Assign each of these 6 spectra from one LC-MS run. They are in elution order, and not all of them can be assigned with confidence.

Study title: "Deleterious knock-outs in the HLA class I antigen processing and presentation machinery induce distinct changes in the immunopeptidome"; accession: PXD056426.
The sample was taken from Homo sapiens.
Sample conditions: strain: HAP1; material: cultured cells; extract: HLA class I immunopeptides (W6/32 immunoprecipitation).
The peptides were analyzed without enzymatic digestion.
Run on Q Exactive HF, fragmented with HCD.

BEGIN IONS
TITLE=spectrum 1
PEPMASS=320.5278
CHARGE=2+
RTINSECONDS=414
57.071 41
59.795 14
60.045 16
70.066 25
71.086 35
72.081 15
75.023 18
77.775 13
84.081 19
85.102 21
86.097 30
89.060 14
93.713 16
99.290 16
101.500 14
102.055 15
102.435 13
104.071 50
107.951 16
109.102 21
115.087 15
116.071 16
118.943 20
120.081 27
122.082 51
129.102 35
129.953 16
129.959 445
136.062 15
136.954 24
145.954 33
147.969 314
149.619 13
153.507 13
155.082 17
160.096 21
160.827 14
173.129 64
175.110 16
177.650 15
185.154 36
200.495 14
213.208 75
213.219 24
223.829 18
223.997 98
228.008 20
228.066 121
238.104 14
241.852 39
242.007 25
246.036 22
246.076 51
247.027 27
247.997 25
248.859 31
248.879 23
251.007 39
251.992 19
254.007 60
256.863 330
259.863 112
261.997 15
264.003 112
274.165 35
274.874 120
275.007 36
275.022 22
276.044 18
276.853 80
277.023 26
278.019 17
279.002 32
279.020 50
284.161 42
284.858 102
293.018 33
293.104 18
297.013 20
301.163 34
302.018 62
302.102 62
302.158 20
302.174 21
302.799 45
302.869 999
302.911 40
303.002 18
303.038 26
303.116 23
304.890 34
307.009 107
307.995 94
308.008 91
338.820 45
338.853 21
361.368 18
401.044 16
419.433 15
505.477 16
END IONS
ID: none found

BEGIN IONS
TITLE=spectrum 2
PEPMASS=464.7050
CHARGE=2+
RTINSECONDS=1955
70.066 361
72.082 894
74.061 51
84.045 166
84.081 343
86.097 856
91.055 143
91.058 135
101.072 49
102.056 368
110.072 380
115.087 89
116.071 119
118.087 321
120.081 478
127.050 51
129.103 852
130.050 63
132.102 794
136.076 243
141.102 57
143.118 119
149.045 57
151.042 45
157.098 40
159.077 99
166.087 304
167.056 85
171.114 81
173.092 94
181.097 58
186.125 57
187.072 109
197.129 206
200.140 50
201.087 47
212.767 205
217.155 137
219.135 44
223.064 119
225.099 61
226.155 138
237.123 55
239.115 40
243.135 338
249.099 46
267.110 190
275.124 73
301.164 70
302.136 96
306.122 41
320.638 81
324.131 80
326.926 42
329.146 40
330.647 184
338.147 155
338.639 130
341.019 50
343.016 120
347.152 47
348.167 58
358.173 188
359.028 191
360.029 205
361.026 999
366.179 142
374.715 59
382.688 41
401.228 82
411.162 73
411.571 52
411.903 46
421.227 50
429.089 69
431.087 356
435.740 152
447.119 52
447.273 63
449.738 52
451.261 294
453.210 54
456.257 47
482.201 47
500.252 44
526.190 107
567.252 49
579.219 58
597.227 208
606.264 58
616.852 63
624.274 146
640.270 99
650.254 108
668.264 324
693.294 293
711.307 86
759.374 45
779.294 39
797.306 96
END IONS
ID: GEHSDAAEL, 0.95
Matched intensity: 27% | Bonds covered: 7 of 8 | Order not fixed by the main ion series: G1-E2
Ions assigned:
mz,ion
84.045,imm(E-H2O)
86.097,imm(L/I)
102.056,imm(E)
110.072,imm(H)
132.102,y1
159.077,a2
187.072,b2
243.135,y2-H2O
306.122,b3-H2O
324.131,b3
411.162,b4
526.190,b5
579.219,b6-H2O
597.227,b6
640.270,a7
650.254,b7-H2O
668.264,b7
779.294,b8-H2O
797.306,b8

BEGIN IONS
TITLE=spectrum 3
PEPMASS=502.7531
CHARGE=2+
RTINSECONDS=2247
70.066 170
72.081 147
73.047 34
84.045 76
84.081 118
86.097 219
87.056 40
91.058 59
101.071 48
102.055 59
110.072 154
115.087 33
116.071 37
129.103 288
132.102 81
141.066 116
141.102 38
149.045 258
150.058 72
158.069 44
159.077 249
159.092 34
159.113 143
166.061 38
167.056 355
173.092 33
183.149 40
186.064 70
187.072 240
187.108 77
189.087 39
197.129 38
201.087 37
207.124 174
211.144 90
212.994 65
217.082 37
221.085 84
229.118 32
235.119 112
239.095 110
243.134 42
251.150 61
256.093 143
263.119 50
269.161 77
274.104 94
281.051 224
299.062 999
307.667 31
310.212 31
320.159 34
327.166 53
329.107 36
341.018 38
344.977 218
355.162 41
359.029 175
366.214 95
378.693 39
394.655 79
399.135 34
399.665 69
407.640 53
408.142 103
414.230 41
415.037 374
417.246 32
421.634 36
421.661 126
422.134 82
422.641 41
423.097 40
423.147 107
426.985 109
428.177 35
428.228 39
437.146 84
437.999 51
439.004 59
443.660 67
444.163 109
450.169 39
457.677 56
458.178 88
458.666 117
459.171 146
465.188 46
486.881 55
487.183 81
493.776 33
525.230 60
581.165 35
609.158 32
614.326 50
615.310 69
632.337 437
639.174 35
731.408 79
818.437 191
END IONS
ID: GESVQSREL, 0.90
Matched intensity: 23% | Bonds covered: 5 of 8 | Order not fixed by the main ion series: G1-E2, Q5-S6, R7-E8
Ions assigned:
mz,ion
72.081,imm(V)
84.045,imm(E-H2O)
86.097,imm(L/I)
101.071,imm(Q)
102.055,imm(E)
132.102,y1
159.077,a2
187.072,b2
243.134,y2-H2O
256.093,b3-H2O
274.104,b3
307.667,y5-H2O²⁺
355.162,b4-H2O
417.246,y3
614.326,y5-H2O
615.310,y5-NH3
632.337,y5
731.408,y6
818.437,y7

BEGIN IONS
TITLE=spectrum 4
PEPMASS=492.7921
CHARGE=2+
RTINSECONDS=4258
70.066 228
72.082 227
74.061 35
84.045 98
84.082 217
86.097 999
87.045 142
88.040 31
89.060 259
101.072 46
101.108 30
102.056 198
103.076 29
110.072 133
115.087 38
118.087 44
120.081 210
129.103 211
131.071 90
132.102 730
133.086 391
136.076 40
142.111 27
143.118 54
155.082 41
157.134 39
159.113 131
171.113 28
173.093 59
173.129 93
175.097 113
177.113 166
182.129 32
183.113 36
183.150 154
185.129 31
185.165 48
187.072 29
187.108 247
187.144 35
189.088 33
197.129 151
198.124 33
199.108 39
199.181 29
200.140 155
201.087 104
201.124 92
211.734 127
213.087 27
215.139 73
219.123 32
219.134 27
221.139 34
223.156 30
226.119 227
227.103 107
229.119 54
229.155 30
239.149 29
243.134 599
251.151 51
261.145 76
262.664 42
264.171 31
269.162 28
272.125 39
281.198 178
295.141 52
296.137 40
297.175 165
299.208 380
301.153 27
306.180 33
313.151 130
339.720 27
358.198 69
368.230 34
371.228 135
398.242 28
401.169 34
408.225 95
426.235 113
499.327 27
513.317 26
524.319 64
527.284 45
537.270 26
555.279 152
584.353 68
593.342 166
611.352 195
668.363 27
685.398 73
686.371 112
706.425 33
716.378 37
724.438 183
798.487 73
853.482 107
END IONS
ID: unidentified

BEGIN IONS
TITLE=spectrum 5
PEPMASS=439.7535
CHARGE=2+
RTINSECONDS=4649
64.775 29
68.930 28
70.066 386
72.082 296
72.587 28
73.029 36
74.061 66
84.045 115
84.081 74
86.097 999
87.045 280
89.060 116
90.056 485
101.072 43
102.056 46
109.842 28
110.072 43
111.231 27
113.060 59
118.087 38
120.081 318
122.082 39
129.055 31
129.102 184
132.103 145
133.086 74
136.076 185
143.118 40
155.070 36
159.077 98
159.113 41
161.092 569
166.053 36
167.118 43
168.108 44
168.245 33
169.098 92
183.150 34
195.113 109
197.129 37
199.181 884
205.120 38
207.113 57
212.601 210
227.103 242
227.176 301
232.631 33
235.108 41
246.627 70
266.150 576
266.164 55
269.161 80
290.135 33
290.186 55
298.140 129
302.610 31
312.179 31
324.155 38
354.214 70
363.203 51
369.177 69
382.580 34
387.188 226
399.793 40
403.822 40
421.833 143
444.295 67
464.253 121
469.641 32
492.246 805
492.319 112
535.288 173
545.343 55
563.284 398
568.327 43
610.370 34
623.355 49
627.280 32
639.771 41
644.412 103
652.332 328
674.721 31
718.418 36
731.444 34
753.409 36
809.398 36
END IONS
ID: LLPPAPEAA, 0.85
Matched intensity: 57% | Bonds covered: 5 of 8 | Order not fixed by the main ion series: P3-A5
Ions assigned:
mz,ion
70.066,imm(P)
84.045,imm(E-H2O)
86.097,imm(L/I)
90.056,y1
102.056,imm(E)
161.092,y2
199.181,a2
227.176,b2
266.150,int. PPA
290.135,y3
298.140,int. APE
363.203,int. PPAP
369.177,y4-H2O
387.188,y4
492.246,int. PPAPE
492.319,b5
563.284,int. PPAPEA
652.332,y7
718.418,b7

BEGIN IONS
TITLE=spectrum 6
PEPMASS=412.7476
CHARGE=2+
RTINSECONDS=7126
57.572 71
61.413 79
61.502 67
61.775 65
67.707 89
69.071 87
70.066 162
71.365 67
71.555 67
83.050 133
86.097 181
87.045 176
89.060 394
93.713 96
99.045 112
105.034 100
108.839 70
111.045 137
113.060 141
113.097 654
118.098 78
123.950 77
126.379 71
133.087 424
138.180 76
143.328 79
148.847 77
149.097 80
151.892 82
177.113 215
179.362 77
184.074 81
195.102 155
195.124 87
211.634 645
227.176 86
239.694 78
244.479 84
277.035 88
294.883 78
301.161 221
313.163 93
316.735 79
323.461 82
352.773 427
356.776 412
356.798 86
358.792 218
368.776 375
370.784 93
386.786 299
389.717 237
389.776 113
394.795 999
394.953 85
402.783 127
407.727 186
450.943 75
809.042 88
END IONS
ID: no reliable match